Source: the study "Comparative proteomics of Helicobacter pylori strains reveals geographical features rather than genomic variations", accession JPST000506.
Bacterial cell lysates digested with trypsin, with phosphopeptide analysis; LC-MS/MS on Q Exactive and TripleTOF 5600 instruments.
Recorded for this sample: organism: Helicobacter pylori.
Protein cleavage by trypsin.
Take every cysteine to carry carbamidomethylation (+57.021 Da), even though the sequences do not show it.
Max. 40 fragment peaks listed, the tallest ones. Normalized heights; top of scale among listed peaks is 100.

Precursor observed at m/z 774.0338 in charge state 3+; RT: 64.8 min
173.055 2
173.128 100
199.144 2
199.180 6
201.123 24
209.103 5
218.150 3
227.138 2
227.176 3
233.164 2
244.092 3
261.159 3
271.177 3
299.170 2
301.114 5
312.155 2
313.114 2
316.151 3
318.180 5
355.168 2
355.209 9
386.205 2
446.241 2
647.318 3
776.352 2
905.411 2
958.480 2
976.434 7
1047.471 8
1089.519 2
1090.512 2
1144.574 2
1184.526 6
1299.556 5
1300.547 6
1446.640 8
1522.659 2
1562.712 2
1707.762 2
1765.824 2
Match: SLDGAGLFLFDHAAEEYEHAK
Confidence: 99%
Modifications: none
Elemental formula: C105H150N26O34
Calculated monoisotopic mass: 2319.0808 Da
Precursor mass error: -0.5 ppm
Backbone bonds with an ion: 12 of 20
Protein: Bacterial non-heme ferritin (ftnA, P52093)
Species: Helicobacter pylori
Observed mass: 2319.080 Da
Peptide ends: one end was not made by the enzyme
Fragment assignments:
  173.128 a2
  201.123 b2
  355.209 y3
  1446.640 y12
  1047.471 y9
  976.434 y8
  1184.526 y10
  209.103 internal HA
  1299.556 y11
  301.114 internal DGAG
  318.180 internal GLF
  316.151 b3
  261.159 internal LF
  244.092 internal DGA
  218.150 y2
  647.318 y5
  233.164 internal LF-CO
  355.168 b4-H2O
  173.055 internal DG
  776.352 y6
  299.170 internal GAGL
  905.411 y7